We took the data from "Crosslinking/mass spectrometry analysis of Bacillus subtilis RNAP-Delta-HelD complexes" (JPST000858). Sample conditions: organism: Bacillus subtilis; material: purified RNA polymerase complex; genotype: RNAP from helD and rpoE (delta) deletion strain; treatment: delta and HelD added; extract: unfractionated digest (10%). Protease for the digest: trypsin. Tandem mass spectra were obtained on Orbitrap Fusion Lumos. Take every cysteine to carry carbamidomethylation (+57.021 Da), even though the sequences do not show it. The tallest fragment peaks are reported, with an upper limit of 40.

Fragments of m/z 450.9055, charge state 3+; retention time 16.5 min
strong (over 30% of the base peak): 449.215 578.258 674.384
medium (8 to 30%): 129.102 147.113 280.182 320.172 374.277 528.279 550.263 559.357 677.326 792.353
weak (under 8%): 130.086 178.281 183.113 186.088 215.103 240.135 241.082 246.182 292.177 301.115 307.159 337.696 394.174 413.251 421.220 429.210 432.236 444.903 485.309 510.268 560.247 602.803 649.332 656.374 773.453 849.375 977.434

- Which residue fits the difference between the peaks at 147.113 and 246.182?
  Subtraction gives 99.069, which matches the residue mass of valine (V) (99.068).

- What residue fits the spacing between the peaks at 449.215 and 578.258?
  Gap of 129.043 observed, consistent with residue mass 129.043 for glutamate (E).

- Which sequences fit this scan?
  * RYEEVDGQKVK | high

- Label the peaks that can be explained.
  147.113  y1
246.182  y2
374.277  y3
559.357  y5
280.182  y5^2+
674.384  y6
337.696  y6^2+
773.453  y7
320.172  b2
449.215  b3
578.258  b4
677.326  b5
792.353  b6
849.375  b7
977.434  b8
602.803  b10^2+
129.102  y1-H2O
130.086  y1-NH3
485.309  y4-NH3
656.374  y6-H2O
560.247  b4-H2O
292.177  a2
421.220  a3
550.263  a4
649.332  a5
444.903  prec-H2O^3+
186.088  int. GQ
215.103  int. VD
301.115  int. DGQ
413.251  int. GQKV
429.210  int. DGQK

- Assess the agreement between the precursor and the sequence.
  Theoretical m/z 450.9053; mass error +0.5 ppm.

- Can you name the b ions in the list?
  b2, b3, b4, b5, b6, b7, b8 and b10.